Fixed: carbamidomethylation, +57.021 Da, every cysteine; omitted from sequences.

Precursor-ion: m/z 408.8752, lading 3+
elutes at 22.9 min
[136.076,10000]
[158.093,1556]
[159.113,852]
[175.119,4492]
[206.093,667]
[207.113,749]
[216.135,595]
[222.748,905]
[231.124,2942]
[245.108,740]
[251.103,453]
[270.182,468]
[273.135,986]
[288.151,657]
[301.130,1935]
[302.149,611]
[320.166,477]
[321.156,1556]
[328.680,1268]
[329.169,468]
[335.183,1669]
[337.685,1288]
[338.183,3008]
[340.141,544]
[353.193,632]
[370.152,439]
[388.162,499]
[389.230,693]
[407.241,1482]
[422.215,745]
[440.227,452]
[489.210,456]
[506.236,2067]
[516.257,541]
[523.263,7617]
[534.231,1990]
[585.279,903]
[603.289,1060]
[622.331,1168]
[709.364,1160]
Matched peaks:
immonium Y 136.076
y1-NH3 158.093
y1 175.119
b2 216.135
internal YS 251.103
internal HY-CO 273.135
internal HY 301.130
b5++ 302.149
y2-NH3 321.156
b3-H2O 335.183
y2 338.183
b3 353.193
internal HYS-H2O 370.152
internal HYS 388.162
y4-NH3 506.236
b4 516.257
y4 523.263
b5-H2O 585.279
b5 603.289
y5 622.331
y6 709.364
Sequence: SKHYSVNAYR - 0.99
PTMs: none; Cleavages seen: 7 of 9; Protein match: Cathepsin B (KK1_010972, A0A151TXA7); Taxon: Cajanus cajan

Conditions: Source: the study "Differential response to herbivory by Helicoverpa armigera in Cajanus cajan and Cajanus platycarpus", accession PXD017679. Sample from Cajanus cajan. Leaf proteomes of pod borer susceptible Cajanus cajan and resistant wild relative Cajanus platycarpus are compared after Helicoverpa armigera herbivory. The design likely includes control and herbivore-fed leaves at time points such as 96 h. Leaf protein extraction, FASP digestion with trypsin, C18 stage-tip cleanup, LC-MS/MS on Q Exactive HF. Sample details: material: leaf. Enzymatic digestion was performed using trypsin. MS/MS acquired on Q Exactive HF.